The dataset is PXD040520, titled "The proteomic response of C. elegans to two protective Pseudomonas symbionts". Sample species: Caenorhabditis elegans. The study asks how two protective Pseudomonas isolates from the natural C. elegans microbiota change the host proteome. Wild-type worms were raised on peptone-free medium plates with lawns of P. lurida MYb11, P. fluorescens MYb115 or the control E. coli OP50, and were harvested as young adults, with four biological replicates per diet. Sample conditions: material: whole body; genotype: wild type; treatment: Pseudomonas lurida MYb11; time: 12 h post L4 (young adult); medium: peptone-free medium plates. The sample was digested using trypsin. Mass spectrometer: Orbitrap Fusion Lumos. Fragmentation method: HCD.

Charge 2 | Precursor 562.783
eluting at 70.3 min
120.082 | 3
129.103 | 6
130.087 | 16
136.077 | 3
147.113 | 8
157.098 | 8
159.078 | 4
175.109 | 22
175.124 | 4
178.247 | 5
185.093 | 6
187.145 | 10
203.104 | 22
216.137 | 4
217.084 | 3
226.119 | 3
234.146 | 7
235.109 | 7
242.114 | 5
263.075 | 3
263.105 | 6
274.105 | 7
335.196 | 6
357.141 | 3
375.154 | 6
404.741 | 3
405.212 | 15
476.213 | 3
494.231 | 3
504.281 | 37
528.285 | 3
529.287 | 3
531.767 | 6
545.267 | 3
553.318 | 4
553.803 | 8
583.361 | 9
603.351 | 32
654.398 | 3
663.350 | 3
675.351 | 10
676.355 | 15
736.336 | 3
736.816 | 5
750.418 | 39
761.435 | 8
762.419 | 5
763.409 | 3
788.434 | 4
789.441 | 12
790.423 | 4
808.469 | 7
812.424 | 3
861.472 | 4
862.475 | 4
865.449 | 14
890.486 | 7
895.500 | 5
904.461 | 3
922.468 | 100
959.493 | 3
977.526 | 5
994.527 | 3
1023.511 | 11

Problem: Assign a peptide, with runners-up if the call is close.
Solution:
  TTGDFVVTER - confident, 99%

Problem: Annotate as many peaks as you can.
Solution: 120.082 = imm. F, 159.078 = TG internal, 175.109 = a2, 185.093 = b2-H2O, 203.104 = b2, 235.109 = DF-CO internal, 242.114 = b3-H2O, 263.105 = DF internal, 274.105 = TGD internal, 357.141 = b4-H2O, 375.154 = b4, 405.212 = y3, 504.281 = y4, 603.351 = y5, 750.418 = y6, 865.449 = y7, 904.461 = y8-H2O, 922.468 = y8, 1023.511 = y9
Likely interfering peptide: REELFITSK [z=2] - 147.113 = y1, 234.146 = y2, 335.196 = y3, 528.285 = b4, 675.351 = b5, 788.434 = b6